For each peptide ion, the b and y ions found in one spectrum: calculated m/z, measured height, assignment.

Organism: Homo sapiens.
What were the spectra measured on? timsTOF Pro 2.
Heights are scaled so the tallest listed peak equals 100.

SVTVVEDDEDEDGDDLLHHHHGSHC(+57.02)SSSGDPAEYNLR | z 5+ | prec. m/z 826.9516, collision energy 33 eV
1) (1457.121 9) "y_26²⁺"
2) (1399.608 9) "y_25²⁺"
3) (1208.554 57) "y_11"
4) (1089.458 84) "b_10"
5) (977.469 60) "y_8"
6) (937.398 10) "y_17²⁺"
7) (862.442 90) "y_7"
8) (765.389 77) "y_6"
9) (694.352 56) "y_5"
10) (565.309 56) "y_4"
11) (489.238 84) "y_8²⁺"
12) (486.292 93) "b_5"
13) (431.725 98) "y_7²⁺"
14) (402.246 40) "y_3"
15) (387.224 88) "b_4"
16) (288.155 100) "b_3"

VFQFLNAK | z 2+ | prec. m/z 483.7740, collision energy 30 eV
1) (867.472 100) "y_7"
2) (820.435 8) "b_7"
3) (720.404 79) "y_6"
4) (635.355 7) "b_5"
5) (592.345 74) "y_5"
6) (522.271 8) "b_4"
7) (445.277 45) "y_4"
8) (375.203 34) "b_3"
9) (332.193 9) "y_3"
10) (247.144 12) "b_2"
11) (218.150 16) "y_2"

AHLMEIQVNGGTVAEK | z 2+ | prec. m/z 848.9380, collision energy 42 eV
1) (1488.773 19) "y_14"
2) (1375.689 24) "y_13"
3) (1251.615 56) "b_12"
4) (1244.648 24) "y_12"
5) (1150.567 41) "b_11"
6) (1115.605 52) "y_11"
7) (1093.546 50) "b_10"
8) (1036.524 45) "b_9"
9) (1002.521 52) "y_10"
10) (922.482 48) "b_8"
11) (874.463 61) "y_9"
12) (823.413 54) "b_7"
13) (775.394 73) "y_8"
14) (695.354 37) "b_6"
15) (661.352 17) "y_7"
16) (604.330 52) "y_6"
17) (582.270 65) "b_5"
18) (453.228 32) "b_4"
19) (446.261 56) "y_4"
20) (347.193 48) "y_3"
21) (322.187 100) "b_3"

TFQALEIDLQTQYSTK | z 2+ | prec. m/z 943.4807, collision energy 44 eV
1) (1509.780 50) "y_13"
2) (1438.742 39) "y_12"
3) (1325.658 40) "y_11"
4) (1196.616 44) "y_10"
5) (1083.532 57) "y_9"
6) (1031.541 17) "b_9"
7) (968.505 47) "y_8"
8) (918.457 100) "b_8"
9) (855.421 7) "y_7"
10) (803.430 72) "b_7"
11) (727.362 69) "y_6"
12) (690.346 67) "b_6"
13) (626.314 53) "y_5"
14) (561.303 26) "b_5"
15) (448.219 88) "b_4"
16) (377.182 100) "b_3"
17) (335.193 57) "y_3"
18) (249.123 87) "b_2"

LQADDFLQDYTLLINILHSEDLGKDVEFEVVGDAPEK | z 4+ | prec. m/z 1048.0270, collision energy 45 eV
1) (1572.311 58) "y_28²⁺"
2) (1433.679 8) "y_13"
3) (1383.714 54) "y_25²⁺"
4) (1318.652 53) "y_12"
5) (1270.629 64) "y_23²⁺"
6) (1229.610 100) "b_21²⁺"
7) (1219.584 51) "y_11"
8) (1157.066 49) "y_21²⁺"
9) (1107.576 50) "b_19²⁺"
10) (1100.524 91) "y_20²⁺"
11) (1090.542 56) "y_10"
12) (1031.994 77) "y_19²⁺"
13) (943.473 43) "y_9"
14) (931.452 58) "b_8"
15) (866.444 59) "y_16²⁺"
16) (814.430 40) "y_8"
17) (803.393 65) "b_7"
18) (715.362 45) "y_7"
19) (690.309 77) "b_6"
20) (616.294 68) "y_6"
21) (543.241 80) "b_5"
22) (444.245 62) "y_4"
23) (373.208 62) "y_3"
24) (276.155 98) "y_2"
25) (242.150 67) "b_2"
26) (147.113 8) "y_1"

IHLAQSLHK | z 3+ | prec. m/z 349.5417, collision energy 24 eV
1) (796.468 30) "y_7"
2) (683.383 41) "y_6"
3) (650.362 35) "b_6"
4) (612.346 28) "y_5"
5) (484.288 100) "y_4"
6) (467.267 43) "y_8²⁺"
7) (450.756 5) "b_8²⁺"
8) (435.271 58) "b_4"
9) (397.256 58) "y_3"
10) (364.234 18) "b_3"
11) (342.195 70) "y_6²⁺"
12) (284.172 32) "y_2"
13) (251.150 51) "b_2"

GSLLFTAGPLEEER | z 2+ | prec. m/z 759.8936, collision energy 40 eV
1) (1374.726 10) "y_12"
2) (1261.642 16) "y_11"
3) (1215.626 14) "b_12"
4) (1148.558 43) "y_10"
5) (1001.490 41) "y_9"
6) (957.540 6) "b_10"
7) (900.442 52) "y_8"
8) (829.405 100) "y_7"
9) (772.384 42) "y_6"
10) (747.404 19) "b_8"
11) (690.382 9) "b_7"
12) (675.331 19) "y_5"
13) (619.345 18) "b_6"
14) (562.247 11) "y_4"
15) (518.297 43) "b_5"
16) (371.229 23) "b_4"
17) (304.162 7) "y_2"
18) (258.145 13) "b_3"

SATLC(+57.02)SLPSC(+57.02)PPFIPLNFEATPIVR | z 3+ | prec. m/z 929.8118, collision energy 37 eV
1) (1531.728 45) "b_14"
2) (1256.700 16) "y_11"
3) (1159.647 67) "y_10"
4) (1128.098 87) "y_20²⁺"
5) (1077.470 35) "b_10"
6) (1028.040 58) "y_18²⁺"
7) (932.520 37) "y_8"
8) (855.983 66) "y_15²⁺"
9) (785.452 86) "y_7"
10) (733.355 100) "b_7"
11) (685.396 74) "y_12²⁺"
12) (656.409 80) "y_6"
13) (628.854 90) "y_11²⁺"
14) (620.271 26) "b_6"
15) (533.239 45) "b_5"

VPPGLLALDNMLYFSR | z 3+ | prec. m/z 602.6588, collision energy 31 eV
1) (1342.682 5) "y_11"
2) (1158.561 11) "y_9"
3) (1121.602 9) "b_11"
4) (1045.477 13) "y_8"
5) (990.562 53) "b_10"
6) (930.450 73) "y_7"
7) (876.519 29) "b_9"
8) (816.407 45) "y_6"
9) (805.424 6) "y_14²⁺"
10) (761.492 27) "b_8"
11) (685.367 87) "y_5"
12) (648.408 22) "b_7"
13) (577.371 54) "b_6"
14) (572.283 100) "y_4"
15) (523.242 25) "y_8²⁺"
16) (409.219 44) "y_3"

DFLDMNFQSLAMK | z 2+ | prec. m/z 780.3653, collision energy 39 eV
1) (1297.628 44) "y_11"
2) (1184.544 48) "y_10"
3) (1098.456 29) "b_9"
4) (1069.517 53) "y_9"
5) (1011.424 40) "b_8"
6) (938.476 57) "y_8"
7) (883.365 18) "b_7"
8) (824.433 100) "y_7"
9) (736.297 14) "b_6"
10) (677.365 36) "y_6"
11) (622.254 45) "b_5"
12) (549.307 61) "y_5"
13) (491.214 69) "b_4"
14) (462.274 19) "y_4"
15) (376.187 41) "b_3"
16) (349.190 62) "y_3"
17) (263.103 40) "b_2"

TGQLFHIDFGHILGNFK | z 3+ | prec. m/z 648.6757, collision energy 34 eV
1) (1536.796 21) "b_14"
2) (1260.674 19) "y_11"
3) (1147.589 18) "y_10"
4) (1116.547 9) "b_10"
5) (1059.526 30) "b_9"
6) (1032.562 18) "y_9"
7) (921.986 39) "y_16²⁺"
8) (912.457 21) "b_8"
9) (893.475 40) "y_15²⁺"
10) (885.494 30) "y_8"
11) (829.446 44) "y_14²⁺"
12) (828.473 19) "y_7"
13) (825.923 48) "b_15²⁺"
14) (797.430 27) "b_7"
15) (772.904 59) "y_13²⁺"
16) (740.391 54) "b_13²⁺"
17) (699.370 40) "y_12²⁺"
18) (691.414 70) "y_6"
19) (684.346 60) "b_6"
20) (683.849 29) "b_12²⁺"
21) (630.840 56) "y_11²⁺"
22) (627.307 21) "b_11²⁺"
23) (578.330 24) "y_5"
24) (547.287 16) "b_5"
25) (530.267 15) "b_9²⁺"
26) (516.785 52) "y_9²⁺"
27) (465.246 34) "y_4"
28) (456.732 48) "b_8²⁺"
29) (414.740 100) "y_7²⁺"
30) (408.224 35) "y_3"
31) (400.219 26) "b_4"
32) (294.181 61) "y_2"
33) (287.135 23) "b_3"